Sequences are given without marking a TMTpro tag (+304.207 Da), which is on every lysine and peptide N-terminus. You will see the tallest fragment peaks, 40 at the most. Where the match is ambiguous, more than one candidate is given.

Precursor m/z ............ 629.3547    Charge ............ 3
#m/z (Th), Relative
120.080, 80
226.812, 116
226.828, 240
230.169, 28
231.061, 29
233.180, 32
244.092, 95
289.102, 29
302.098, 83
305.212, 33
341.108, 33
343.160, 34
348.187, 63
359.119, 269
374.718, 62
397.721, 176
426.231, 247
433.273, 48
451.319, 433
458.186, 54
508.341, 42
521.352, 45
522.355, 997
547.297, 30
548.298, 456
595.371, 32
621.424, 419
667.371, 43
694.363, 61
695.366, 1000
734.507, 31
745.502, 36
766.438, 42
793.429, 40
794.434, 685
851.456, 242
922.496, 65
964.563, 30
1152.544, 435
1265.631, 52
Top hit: GADFVGADDLVAK, very strong, 99%
Mods: only the fixed ones
Theoretical neutral mass: 1885.0442 Da
Share of listed intensity explained: 80%
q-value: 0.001
Source protein: Large ribosomal subunit protein uL1 (rplA, Q6MJ04)
Species: Bdellovibrio bacteriovorus
Precursor neutral mass: 1885.042 Da
Termini: one end was not made by the enzyme
Residues the ladder does not order: G1-A2
Fragment assignments:
ion	m/z
imm F	120.080
internal DD	231.061
internal GAD	244.092
internal ADD	302.098
cleaved tag	305.212
internal VGAD	343.160
internal GADD	359.119
b2+	433.273
y1+	451.319
y2+	522.355
b3+	548.298
y3+	621.424
a4+	667.371
b4+	695.366
y4+	734.507
a5+	766.438
b5+	794.434
b6+	851.456
b7+	922.496
y6+	964.563
b9+	1152.544
b10+	1265.631

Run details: For digestion, trypsin was used. These spectra were measured on Orbitrap Fusion Lumos.